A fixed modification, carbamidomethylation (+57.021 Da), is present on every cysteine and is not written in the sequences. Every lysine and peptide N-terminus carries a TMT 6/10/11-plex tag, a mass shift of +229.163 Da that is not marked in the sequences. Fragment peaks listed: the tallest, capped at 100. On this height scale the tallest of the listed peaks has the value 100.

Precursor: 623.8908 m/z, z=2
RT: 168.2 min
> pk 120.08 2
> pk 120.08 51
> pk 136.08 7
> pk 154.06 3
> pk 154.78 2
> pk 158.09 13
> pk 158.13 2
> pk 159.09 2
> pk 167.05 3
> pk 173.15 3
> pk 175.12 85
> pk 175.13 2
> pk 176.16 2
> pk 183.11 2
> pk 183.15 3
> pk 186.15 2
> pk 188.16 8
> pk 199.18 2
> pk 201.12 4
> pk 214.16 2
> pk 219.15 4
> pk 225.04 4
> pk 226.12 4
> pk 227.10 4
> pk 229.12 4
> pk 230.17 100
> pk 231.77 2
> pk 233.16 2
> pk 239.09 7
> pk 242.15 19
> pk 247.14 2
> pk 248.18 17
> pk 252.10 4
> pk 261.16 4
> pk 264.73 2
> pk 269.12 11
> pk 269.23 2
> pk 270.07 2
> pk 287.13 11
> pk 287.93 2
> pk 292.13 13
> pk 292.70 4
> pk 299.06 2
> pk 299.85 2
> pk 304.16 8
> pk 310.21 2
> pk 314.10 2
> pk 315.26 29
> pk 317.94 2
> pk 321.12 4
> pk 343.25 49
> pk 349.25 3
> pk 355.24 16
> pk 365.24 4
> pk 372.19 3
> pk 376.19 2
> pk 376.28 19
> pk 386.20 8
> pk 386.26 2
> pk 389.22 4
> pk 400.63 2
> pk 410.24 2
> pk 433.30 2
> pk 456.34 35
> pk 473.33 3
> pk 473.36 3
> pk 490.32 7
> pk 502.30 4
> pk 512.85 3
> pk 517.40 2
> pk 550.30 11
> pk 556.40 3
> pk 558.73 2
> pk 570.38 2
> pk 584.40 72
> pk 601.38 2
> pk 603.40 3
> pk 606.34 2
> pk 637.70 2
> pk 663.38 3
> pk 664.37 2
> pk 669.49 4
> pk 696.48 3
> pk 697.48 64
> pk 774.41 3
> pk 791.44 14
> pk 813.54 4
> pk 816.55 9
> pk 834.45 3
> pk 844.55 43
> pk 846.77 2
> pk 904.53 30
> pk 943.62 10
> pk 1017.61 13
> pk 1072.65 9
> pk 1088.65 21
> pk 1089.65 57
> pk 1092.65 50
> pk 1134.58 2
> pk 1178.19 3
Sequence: LLQLFVER (0.99)
PTMs: only the fixed ones | Chemical formula: C56[13C]4H100N13[15N]O14 | Observed mass: 1245.767 Da
Fragment annotation: imm(F) = 120.08, y1-NH3 = 158.09, y1 = 175.12, internal VE-CO = 201.12, internal LQ-CO = 214.16, internal FV-CO = 219.15, internal VE = 229.12, intact tag = 230.17, internal LF-CO = 233.16, internal LQ = 242.15, internal FV = 247.14, internal LF = 261.16, y2-NH3 = 287.13, y2 = 304.16, a1 = 315.26, b1 = 343.25, internal LQL = 355.24, internal FVE = 376.19, y3-NH3 = 386.20, internal QLF = 389.22, b2 = 456.34, internal LQLF = 502.30, y4 = 550.30, a3 = 556.40, b3 = 584.40, y5 = 663.38, a4 = 669.49, b4 = 697.48, y6-NH3 = 774.41, y6 = 791.44, a5 = 816.55, b5 = 844.55, y7 = 904.53, b6 = 943.62, b7 = 1072.65

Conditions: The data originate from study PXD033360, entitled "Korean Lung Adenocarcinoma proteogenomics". In terms of species, the sample is from Homo sapiens. Recorded for this sample: material: lung tissue; clinical group: never-smoker lung adenocarcinoma without EGFR or ALK alteration; extract: tryptic peptides, high-pH reversed-phase fraction, global proteome; fraction: 5. Proteolysis: trypsin. Measured on Q Exactive (HCD).